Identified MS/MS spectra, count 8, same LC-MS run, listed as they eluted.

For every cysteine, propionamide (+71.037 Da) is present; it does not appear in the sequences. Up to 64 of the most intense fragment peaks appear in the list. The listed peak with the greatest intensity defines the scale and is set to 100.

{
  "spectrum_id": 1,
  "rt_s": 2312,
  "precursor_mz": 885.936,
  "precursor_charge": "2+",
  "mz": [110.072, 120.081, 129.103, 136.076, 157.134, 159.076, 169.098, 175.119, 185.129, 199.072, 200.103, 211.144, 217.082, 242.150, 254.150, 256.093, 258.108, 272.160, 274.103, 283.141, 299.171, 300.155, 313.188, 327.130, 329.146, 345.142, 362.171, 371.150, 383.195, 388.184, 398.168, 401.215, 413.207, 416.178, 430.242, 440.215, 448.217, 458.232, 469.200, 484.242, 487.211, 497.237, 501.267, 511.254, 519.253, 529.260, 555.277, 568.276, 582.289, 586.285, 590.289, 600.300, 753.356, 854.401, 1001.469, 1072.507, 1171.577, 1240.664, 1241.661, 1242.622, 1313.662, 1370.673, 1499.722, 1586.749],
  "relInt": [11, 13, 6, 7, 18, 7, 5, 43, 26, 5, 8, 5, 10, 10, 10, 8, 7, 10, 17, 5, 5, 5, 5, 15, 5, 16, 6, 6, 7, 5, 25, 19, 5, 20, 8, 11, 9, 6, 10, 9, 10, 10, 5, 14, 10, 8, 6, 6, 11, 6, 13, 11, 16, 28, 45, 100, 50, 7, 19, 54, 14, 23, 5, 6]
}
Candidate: LASEGAAVAFTYAASADR (firm)
Elemental formula: C77H119N21O27
Share of listed intensity explained: 75%
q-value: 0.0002
Peak labels:
imm F	120.081
imm Y	136.076
a2	157.134
AS internal	159.076
y1	175.119
b2	185.129
SE-H2O internal	199.072
GAA internal	200.103
SE internal	217.082
AAV internal	242.150
b3-H2O	254.150
SEG-H2O internal	256.093
EGA internal	258.108
b3	272.160
SEG internal	274.103
GAAV internal	299.171
AAVA internal	313.188
EGAA internal	329.146
ASEG internal	345.142
b4-H2O	383.195
b5-H2O	440.215
y4	448.217
b5	458.232
a6	501.267
b6-H2O	511.254
y5	519.253
b6	529.260
b7-H2O	582.289
y11(2+)	586.285
y6	590.289
b7	600.300
y7	753.356
y8	854.401
y9	1001.469
y10	1072.507
y11	1171.577
y12	1242.622
y13	1313.662
y14	1370.673
y15	1499.722
y16	1586.749

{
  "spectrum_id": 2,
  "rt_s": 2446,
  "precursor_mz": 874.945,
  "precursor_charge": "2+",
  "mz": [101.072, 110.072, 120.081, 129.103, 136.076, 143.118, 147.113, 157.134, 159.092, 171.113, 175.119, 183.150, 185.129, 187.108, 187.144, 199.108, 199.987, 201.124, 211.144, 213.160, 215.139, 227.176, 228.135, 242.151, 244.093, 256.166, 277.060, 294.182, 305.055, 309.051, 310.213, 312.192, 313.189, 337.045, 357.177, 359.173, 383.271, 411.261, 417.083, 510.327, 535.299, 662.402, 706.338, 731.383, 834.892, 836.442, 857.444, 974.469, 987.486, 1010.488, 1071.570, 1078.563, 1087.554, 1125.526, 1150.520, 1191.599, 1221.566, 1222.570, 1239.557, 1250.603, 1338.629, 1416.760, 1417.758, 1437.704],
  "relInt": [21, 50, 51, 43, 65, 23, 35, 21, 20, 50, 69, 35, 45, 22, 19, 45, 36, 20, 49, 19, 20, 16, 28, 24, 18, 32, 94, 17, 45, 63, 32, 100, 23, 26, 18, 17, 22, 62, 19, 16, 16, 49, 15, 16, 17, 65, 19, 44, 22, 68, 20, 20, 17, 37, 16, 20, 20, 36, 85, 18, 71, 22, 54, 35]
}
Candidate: TPIVVNDCPGFFVNR (firm)
Elemental formula: C79H121N21O22S
Share of listed intensity explained: 35%
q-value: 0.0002
Peak labels:
imm F	120.081
a2	171.113
y1	175.119
b2	199.108
b3-H2O	294.182
PIV internal	310.213
b3	312.192
VVN internal	313.189
b4	411.261
b5	510.327
y4	535.299
y7	836.442
y9	1125.526
y10	1239.557
y11	1338.629
y12	1437.704

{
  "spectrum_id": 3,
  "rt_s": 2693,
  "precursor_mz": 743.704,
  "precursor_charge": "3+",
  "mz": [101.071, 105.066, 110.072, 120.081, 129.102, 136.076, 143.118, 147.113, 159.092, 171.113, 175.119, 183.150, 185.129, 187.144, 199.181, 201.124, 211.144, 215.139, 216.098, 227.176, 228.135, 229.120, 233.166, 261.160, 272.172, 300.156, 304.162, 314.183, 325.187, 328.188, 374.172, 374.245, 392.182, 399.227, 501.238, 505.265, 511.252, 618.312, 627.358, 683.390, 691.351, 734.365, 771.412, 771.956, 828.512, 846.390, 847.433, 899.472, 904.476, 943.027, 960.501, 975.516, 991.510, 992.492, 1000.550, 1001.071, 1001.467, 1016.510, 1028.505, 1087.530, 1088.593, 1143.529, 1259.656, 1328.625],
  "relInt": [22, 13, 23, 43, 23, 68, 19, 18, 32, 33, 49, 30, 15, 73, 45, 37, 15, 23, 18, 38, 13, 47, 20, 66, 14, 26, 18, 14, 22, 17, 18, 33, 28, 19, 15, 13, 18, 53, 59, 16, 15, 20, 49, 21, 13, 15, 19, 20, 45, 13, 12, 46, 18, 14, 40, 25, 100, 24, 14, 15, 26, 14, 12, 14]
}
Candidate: EVYLWPINADEQGSPQQVR (firm)
Elemental formula: C99H149N27O32
Share of listed intensity explained: 32%
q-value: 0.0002
Peak labels:
imm Q	101.071
imm Y	136.076
imm W	159.092
y1	175.119
a2	201.124
b2	229.120
y5(2+)	314.183
PIN internal	325.187
b3-H2O	374.172
b3	392.182
b4	505.265
PINAD internal	511.252
y5	627.358
b5	691.351
y7	771.412
y8	899.472
y17-NH3(2+)	992.492
y9	1028.505
y10	1143.529
y12	1328.625

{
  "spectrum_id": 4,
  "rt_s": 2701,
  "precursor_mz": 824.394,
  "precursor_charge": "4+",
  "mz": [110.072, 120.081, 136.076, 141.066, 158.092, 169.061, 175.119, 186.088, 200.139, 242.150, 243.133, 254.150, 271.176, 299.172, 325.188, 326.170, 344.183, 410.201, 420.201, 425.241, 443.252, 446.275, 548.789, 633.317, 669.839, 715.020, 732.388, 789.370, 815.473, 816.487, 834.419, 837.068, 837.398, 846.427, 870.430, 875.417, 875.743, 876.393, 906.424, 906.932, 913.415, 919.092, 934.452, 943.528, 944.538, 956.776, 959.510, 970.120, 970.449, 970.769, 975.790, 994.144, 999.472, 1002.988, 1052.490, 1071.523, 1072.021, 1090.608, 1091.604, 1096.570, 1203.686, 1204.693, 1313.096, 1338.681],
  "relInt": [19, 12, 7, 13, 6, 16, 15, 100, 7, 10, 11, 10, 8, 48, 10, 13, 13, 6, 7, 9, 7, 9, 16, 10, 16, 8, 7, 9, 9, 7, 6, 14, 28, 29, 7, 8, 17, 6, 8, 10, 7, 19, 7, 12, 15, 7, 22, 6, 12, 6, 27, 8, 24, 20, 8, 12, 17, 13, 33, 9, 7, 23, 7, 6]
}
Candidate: ANLAGLMDGYFHHEASIEGGQHLNVNVMNR (firm)
Elemental formula: C141H216N44O44S2
Share of listed intensity explained: 64%
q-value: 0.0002
Peak labels:
imm H	110.072
imm F	120.081
imm Y	136.076
a2	158.092
b2-NH3	169.061
y1	175.119
b2	186.088
LAG internal	242.150
a3	271.176
b3	299.172
b5-NH3	410.201
y3	420.201
y9(2+)	548.789
y5	633.317
y12(2+)	669.839
y6	732.388
y15(2+)	834.419
y22(3+)	837.068
y22(3+)+i	837.398
y7	846.427
y23(3+)	875.417
y24(3+)	919.092
y17(2+)	934.452
y25(3+)	956.776
y8	959.510
b18-NH3(2+)	970.449
y26(3+)	975.790
y27(3+)	999.472
y18(2+)	1002.988
y19(2+)	1071.523
y19(2+)+i	1072.021
y9	1096.570
y12	1338.681
Likely co-fragmented peptide: LETVLFQQQLGTLR (2+, m/z 823.47): b2 243.133, b3 344.183, b4 443.252, y4 446.275, y7 815.473, y8 943.528, y9 1090.608, y10 1203.686

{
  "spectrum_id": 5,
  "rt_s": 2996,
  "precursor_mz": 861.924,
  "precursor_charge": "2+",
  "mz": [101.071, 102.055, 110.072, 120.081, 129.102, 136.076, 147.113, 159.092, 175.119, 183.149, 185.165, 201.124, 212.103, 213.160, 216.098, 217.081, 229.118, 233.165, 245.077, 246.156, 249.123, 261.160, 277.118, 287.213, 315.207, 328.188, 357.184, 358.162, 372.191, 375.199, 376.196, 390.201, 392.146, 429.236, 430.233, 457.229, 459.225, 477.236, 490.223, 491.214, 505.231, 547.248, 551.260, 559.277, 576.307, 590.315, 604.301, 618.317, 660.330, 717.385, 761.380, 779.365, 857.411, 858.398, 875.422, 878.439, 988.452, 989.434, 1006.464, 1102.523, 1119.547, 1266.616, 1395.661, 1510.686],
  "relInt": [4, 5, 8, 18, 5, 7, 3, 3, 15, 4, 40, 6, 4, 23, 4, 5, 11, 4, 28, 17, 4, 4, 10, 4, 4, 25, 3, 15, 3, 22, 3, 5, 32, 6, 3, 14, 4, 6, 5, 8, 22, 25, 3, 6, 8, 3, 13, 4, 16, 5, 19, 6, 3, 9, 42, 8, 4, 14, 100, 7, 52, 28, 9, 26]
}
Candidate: VLDEFIMNTLGDEAR (firm)
Elemental formula: C74H119N19O26S
Share of listed intensity explained: 87%
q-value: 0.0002
Peak labels:
imm E	102.055
imm F	120.081
y1	175.119
a2	185.165
LD-CO internal	201.124
b2	213.160
NT internal	216.098
DE-CO internal	217.081
LD internal	229.118
FI-CO internal	233.165
DE internal	245.077
y2	246.156
EF-CO internal	249.123
FI internal	261.160
EF internal	277.118
b3	328.188
LDE internal	358.162
y7-H2O(2+)	372.191
y3	375.199
EFI internal	390.201
DEF internal	392.146
a4	429.236
b4	457.229
y4	490.223
LDEF internal	505.231
y5	547.248
a5	576.307
b5	604.301
y6	660.330
b6	717.385
y7	761.380
y8-H2O	857.411
y8-NH3	858.398
y8	875.422
y9-H2O	988.452
y9-NH3	989.434
y9	1006.464
y10-NH3	1102.523
y10	1119.547
y11	1266.616
y12	1395.661
y13	1510.686

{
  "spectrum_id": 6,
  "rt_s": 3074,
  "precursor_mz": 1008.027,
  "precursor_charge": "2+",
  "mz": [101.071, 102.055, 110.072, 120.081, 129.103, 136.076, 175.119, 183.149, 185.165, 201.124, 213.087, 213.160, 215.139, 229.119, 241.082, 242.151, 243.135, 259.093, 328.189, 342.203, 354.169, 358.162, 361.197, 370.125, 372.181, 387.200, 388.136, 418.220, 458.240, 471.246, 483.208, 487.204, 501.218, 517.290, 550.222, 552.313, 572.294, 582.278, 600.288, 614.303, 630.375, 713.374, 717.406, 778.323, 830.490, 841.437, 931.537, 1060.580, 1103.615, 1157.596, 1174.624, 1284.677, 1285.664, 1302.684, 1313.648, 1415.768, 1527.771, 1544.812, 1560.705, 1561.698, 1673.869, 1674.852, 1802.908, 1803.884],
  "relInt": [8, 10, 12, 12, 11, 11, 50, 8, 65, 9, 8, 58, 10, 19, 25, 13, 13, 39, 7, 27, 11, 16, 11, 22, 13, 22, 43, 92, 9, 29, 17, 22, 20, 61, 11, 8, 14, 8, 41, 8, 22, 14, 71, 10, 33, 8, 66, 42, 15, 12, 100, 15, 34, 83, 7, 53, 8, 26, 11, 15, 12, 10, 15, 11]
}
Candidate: IVEEELQNETLSIVGWR (firm)
Elemental formula: C89H143N23O30
Share of listed intensity explained: 84%
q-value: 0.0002
Peak labels:
imm Q	101.071
imm E	102.055
y1	175.119
a2	185.165
LS internal	201.124
b2	213.160
TL internal	215.139
VE internal	229.119
EE-H2O internal	241.082
LQ internal	242.151
EL internal	243.135
EE internal	259.093
b3	342.203
VEE internal	358.162
y2	361.197
EEE-H2O internal	370.125
EEE internal	388.136
y3	418.220
b4	471.246
VEEE internal	487.204
EEEL internal	501.218
y4	517.290
a5	572.294
b5-H2O	582.278
b5	600.288
y5	630.375
b6	713.374
y6	717.406
y7	830.490
b7	841.437
y8	931.537
y9	1060.580
y10-NH3	1157.596
y10	1174.624
y11-H2O	1284.677
y11-NH3	1285.664
y11	1302.684
y12	1415.768
y13-NH3	1527.771
y13	1544.812
y15	1802.908

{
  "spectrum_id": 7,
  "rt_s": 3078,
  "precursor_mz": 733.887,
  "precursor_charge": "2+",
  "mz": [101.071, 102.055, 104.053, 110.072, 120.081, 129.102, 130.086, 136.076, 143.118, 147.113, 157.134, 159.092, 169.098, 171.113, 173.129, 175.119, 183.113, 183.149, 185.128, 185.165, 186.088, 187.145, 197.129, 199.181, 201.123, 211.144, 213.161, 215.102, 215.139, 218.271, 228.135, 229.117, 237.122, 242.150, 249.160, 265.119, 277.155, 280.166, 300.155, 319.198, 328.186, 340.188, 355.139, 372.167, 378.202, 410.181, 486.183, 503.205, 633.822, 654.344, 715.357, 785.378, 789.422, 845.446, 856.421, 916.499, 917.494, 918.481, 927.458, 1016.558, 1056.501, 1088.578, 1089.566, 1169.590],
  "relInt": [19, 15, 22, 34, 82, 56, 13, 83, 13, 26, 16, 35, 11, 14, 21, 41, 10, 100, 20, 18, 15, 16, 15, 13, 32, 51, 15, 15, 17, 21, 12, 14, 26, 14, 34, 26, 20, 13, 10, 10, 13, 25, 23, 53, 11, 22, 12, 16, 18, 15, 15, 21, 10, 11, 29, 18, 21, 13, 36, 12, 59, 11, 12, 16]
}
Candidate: LSPIEAAMSFTTAK (good)
Elemental formula: C65H107N15O21S
Share of listed intensity explained: 34%
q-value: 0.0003
Peak labels:
imm E	102.055
imm M	104.053
imm F	120.081
y1-H2O	129.102
y1-NH3	130.086
y1	147.113
a2	173.129
b2-H2O	183.113
b2	201.123
b3-H2O	280.166
y3	319.198
PIE internal	340.188
y12(2+)	633.822
y6	654.344
y7	785.378
y8	856.421
y9	927.458
y10	1056.501
y11	1169.590

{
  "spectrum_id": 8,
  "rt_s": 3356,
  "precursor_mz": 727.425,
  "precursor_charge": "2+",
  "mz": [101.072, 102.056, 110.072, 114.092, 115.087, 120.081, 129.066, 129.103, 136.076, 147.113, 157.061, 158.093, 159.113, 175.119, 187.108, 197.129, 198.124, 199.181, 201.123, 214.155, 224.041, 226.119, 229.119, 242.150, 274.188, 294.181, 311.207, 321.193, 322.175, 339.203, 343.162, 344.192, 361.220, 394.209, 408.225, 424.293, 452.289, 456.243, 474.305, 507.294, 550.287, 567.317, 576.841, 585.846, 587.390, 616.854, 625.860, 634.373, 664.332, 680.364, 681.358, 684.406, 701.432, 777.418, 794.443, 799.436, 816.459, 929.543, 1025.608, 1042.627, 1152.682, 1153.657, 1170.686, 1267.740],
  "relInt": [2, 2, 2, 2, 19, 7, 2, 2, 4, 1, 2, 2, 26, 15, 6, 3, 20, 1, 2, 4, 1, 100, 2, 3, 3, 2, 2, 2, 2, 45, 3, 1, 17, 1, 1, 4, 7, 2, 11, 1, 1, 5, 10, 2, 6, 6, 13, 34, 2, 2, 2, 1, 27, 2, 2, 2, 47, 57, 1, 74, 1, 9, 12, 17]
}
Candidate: SVPQLIDNLLSVR (firm)
Elemental formula: C64H112N18O20
Share of listed intensity explained: 89%
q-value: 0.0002
Peak labels:
imm Q	101.072
y1-NH3	158.093
a2	159.113
y1	175.119
b2	187.108
VP internal	197.129
PQ-CO internal	198.124
LS internal	201.123
QL-CO internal	214.155
PQ internal	226.119
ID internal	229.119
QL internal	242.150
y2	274.188
PQL internal	339.203
IDN internal	343.162
y3-NH3	344.192
y3	361.220
b4-H2O	394.209
PQLI internal	452.289
LIDN internal	456.243
y4	474.305
b5-H2O	507.294
PQLID internal	567.317
y10-H2O(2+)	576.841
y10(2+)	585.846
y5	587.390
y11-NH3(2+)	625.860
y11(2+)	634.373
PQLIDN internal	681.358
y6-NH3	684.406
y6	701.432
y7-NH3	799.436
y7	816.459
y8	929.543
y9-NH3	1025.608
y9	1042.627
y10-H2O	1152.682
y10-NH3	1153.657
y10	1170.686
y11	1267.740

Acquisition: The proteins were cleaved with trypsin. Acquired on Q Exactive.